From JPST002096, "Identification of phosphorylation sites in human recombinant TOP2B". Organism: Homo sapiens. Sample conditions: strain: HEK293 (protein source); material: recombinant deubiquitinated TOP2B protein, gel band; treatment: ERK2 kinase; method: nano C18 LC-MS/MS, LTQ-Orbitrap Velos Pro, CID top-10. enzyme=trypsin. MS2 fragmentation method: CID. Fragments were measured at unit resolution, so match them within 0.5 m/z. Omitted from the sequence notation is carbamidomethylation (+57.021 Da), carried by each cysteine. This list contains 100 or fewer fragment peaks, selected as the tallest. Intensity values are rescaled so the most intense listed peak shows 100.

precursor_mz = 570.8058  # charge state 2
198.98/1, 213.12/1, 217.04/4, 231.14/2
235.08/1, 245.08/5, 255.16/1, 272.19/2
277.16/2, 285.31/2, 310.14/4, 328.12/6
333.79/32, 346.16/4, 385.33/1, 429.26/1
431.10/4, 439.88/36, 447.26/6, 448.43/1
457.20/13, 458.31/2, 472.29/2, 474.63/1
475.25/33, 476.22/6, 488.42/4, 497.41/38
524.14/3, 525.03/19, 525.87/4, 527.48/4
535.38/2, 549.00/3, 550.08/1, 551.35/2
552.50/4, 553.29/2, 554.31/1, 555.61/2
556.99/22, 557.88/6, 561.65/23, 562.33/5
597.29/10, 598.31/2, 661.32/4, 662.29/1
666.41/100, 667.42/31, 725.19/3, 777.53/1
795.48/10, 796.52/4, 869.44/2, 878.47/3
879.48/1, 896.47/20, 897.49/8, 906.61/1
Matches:
#1 FPTEPPSLPR, probability 0.99
Modifications: none; Elemental formula: C53H81N13O15; Explained intensity: 74%; Cleavages seen: 5 of 9; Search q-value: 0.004; Protein's organism: Homo sapiens; Measured neutral mass: 1139.597 Da; Specificity: one end was not made by the enzyme
Identified fragments: 666.41 (y6), 333.79 (y6^2), 795.48 (y7), 896.47 (y8), 497.41 (y9^2), 245.08 (b2), 346.16 (b3), 475.25 (b4), 869.44 (b8), 878.47 (y8-H2O), 439.88 (y8-H2O^2), 328.12 (b3-H2O), 457.20 (b4-H2O), 447.26 (a4), 561.65 (prec-H2O^2), 458.31 (b4-H2O iso1), 476.22 (b4 iso1), 667.42 (y6 iso1), 796.52 (y7 iso1), 897.49 (y8 iso1)